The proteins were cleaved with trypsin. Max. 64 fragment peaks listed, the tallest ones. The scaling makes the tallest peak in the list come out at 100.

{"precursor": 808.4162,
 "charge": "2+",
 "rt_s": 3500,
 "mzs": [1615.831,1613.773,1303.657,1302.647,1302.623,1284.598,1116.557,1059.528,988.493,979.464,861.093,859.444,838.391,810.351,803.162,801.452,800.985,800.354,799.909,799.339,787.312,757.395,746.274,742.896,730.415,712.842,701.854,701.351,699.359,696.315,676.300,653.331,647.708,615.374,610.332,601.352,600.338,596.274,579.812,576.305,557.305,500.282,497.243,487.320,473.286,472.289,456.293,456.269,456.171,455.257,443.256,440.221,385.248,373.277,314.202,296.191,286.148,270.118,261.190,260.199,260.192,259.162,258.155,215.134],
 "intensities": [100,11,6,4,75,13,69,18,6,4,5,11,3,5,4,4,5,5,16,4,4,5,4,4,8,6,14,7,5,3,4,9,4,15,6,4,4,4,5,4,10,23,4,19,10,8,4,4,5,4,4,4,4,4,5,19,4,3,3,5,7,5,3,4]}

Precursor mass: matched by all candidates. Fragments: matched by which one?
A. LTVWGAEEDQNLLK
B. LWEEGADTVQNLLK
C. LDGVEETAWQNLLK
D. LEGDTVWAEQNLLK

A, that is, LTVWGAEEDQNLLK. Matched b and y ions per candidate: 15 for A, 4 for B, 5 for C and 4 for D.

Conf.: almost certain, 99%
Interpreted peaks: precursor 1615.83, y11 1302.62, y10 1116.56, b4 500.28, y4 487.32, b3-H2O 296.19, y9 1059.53, precursor-NH3++ 799.91, y5 615.37, y11-H2O 1284.60, y7 859.44, b5 557.31, a4 472.29, y6 730.42, y12++ 701.35, b6-H2O 610.33, y8 988.49, b7 757.40, b3 314.20, y2 260.20, y3 373.28, b2 215.13